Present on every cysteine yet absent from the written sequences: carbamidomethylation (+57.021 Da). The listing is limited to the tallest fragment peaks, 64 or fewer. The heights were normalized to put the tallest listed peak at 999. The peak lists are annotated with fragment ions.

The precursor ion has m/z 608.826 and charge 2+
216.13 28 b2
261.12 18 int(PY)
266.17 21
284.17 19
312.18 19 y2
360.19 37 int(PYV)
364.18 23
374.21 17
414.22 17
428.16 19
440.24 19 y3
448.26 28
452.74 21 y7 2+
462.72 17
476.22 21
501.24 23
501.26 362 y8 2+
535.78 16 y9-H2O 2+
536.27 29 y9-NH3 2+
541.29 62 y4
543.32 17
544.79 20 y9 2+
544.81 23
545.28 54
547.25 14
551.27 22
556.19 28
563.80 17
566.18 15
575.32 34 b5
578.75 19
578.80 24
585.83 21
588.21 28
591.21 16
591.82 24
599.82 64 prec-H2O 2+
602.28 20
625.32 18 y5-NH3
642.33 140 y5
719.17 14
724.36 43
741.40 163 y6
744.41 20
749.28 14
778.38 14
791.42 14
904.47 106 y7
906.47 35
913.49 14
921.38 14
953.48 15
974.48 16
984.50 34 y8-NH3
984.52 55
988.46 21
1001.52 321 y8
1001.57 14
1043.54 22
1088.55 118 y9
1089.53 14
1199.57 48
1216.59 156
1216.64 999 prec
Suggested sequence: KSPYVTTQHR
ID confidence: almost certain
Formula: C53H85N17O16; Theoretical neutral mass: 1215.6360 Da; Intensity explained: 71%; Residues the ladder does not order: H9-R10

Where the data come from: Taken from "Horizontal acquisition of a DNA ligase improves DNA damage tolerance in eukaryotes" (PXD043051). Biological source: Adineta vaga. Recorded for this sample: material: whole animal soluble protein extract. The digesting enzyme was trypsin. Source instrument: timsTOF Pro.